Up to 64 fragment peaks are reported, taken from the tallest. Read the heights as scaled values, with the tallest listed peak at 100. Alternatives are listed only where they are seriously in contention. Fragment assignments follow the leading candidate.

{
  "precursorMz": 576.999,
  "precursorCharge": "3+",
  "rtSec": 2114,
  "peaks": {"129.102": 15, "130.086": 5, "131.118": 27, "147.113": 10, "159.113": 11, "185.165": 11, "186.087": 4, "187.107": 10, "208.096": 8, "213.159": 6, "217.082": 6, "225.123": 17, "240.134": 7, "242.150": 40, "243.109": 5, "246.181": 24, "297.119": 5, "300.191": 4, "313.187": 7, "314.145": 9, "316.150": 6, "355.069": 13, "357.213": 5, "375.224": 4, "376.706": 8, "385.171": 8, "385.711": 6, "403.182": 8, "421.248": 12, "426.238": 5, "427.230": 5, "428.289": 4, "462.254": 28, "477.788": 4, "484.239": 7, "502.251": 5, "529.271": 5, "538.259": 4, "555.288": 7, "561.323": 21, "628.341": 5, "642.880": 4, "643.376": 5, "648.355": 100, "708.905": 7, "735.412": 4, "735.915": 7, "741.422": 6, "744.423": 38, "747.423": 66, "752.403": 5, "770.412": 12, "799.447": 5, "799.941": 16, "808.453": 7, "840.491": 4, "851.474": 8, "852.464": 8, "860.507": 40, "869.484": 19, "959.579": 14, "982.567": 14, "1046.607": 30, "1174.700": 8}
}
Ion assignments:
mz,ion
147.113,y1
246.181,y2
375.224,y3
462.254,y4
561.323,y5
648.355,y6
747.423,y7
860.507,y8
959.579,y9
1046.607,y10
1174.700,y11
708.905,y13++
744.423,y14++
808.453,y15++
242.150,b2
313.187,b3
427.230,b4
555.288,b5
770.412,b7
385.711,b7++
869.484,b8
982.567,b9
129.102,y1-H2O
130.086,y1-NH3
357.213,y3-H2O
642.880,y12-H2O++
643.376,y12-NH3++
735.412,y14-H2O++
735.915,y14-NH3++
799.447,y15-H2O++
799.941,y15-NH3++
225.123,b2-NH3
538.259,b5-NH3
752.403,b7-H2O
376.706,b7-H2O++
851.474,b8-H2O
852.464,b8-NH3
426.238,b8-H2O++
159.113,int(SV-CO)
185.165,int(VL-CO)
186.087,int(AN)
187.107,int(SV)
213.159,int(VL)
217.082,int(SE)
243.109,int(NQ)
300.191,int(SVL)
314.145,int(QAN)
316.150,int(VSE)
403.182,int(SVSE)
428.289,int(KSVL)
Peptide candidates:
1. LQANQKSVLVSVSEVK 99%
Modified residues: none; Share of listed intensity explained: 86%; Protein: Tripartite motif-containing protein 16 (TRIM16, O95361); Protein positions: 197-212; Organism: Homo sapiens

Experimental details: Species: Homo sapiens. Digestion of the proteins employed trypsin. MS2 fragmentation method: HCD.